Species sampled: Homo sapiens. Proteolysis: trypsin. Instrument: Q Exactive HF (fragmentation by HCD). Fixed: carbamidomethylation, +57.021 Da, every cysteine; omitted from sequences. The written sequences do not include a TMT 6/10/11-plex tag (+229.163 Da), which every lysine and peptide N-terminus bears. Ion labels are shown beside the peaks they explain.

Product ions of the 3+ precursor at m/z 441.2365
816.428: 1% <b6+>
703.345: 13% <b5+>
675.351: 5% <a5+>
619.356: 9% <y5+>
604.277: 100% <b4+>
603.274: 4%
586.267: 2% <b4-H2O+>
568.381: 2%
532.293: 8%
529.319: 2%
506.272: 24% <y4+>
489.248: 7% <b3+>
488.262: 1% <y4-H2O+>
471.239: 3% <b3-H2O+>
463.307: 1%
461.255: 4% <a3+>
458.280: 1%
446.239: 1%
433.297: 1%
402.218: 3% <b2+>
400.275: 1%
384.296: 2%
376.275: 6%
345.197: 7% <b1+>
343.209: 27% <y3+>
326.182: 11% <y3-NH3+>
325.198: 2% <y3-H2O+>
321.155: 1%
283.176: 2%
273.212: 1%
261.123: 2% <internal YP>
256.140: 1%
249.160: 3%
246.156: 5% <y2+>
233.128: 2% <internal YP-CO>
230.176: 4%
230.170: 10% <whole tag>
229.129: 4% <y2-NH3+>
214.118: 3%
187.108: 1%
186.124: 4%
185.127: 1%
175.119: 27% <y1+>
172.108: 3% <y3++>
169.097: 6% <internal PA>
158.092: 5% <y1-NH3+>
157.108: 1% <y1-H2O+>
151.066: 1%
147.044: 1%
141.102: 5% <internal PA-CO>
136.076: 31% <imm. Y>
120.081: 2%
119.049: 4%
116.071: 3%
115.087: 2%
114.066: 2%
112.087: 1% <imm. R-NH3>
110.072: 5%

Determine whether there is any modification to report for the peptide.
Negative.

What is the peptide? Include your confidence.
DGSDVIYPAR
Probability correct: 99%

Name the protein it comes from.
DnaJ homolog subfamily B member 1 (DNAJB1, P25685), residues 250 to 259.

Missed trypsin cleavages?
Zero.